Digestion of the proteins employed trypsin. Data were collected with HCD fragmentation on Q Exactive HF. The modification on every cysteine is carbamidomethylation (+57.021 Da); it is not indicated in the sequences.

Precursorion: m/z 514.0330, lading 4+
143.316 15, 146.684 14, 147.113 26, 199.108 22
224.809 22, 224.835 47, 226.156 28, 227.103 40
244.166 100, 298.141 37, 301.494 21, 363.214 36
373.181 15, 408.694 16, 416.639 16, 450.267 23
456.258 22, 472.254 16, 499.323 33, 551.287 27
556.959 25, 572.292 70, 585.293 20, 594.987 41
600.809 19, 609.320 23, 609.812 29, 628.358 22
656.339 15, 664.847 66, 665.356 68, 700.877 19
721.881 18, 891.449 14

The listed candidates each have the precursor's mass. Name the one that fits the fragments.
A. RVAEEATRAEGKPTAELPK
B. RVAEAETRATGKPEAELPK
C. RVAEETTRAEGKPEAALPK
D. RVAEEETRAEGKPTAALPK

Select C (RVAEETTRAEGKPEAALPK).

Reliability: 99%
Interpreted peaks: 147.113 -> y1; 244.166 -> y2; 499.323 -> y5; 628.358 -> y6; 363.214 -> y7++; 456.258 -> b4; 585.293 -> b5; 472.254 -> b8++; 572.292 -> b10++; 600.809 -> b11++; 664.847 -> b12++; 226.156 -> y2-H2O; 656.339 -> b12-NH3++; 199.108 -> internal PE-CO; 227.103 -> internal PE; 298.141 -> internal PEA